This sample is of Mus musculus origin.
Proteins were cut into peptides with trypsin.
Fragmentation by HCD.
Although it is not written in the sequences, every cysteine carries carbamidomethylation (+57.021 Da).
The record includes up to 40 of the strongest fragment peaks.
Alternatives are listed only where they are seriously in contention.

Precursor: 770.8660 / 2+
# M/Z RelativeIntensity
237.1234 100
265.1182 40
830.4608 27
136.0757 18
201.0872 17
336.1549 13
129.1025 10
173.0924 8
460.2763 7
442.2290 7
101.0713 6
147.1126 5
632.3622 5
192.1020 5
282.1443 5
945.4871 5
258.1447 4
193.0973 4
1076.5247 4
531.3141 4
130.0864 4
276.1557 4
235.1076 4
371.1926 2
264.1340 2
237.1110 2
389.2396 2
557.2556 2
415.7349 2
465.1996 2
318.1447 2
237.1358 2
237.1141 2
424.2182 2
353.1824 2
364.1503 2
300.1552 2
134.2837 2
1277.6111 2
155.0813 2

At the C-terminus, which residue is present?
K, that is, lysine.

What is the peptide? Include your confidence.
TYAEMDPTTAALEK (prob. 0.99)

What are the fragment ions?
129.10 [y1-H2O] | 130.09 [y1-NH3] | 136.08 [Imm-Y] | 147.11 [y1] | 155.08 [int. TA-H2O] | 173.09 [int. TA] | 201.09 [int. AE] | 235.11 [int. YA] | 237.12 [a2] | 258.14 [y2-H2O] | 265.12 [b2] | 276.16 [y2] | 282.14 [int. PTT-H2O] | 300.16 [int. PTT] | 318.14 [b3-H2O] | 336.15 [b3] | 364.15 [int. YAE] | 371.19 [int. PTTA] | 389.24 [y3] | 415.73 [y8^2+] | 442.23 [int. PTTAA] | 460.28 [y4] | 465.20 [b4] | 531.31 [y5] | 632.36 [y6] | 830.46 [y8] | 945.49 [y9] | 1076.52 [y10]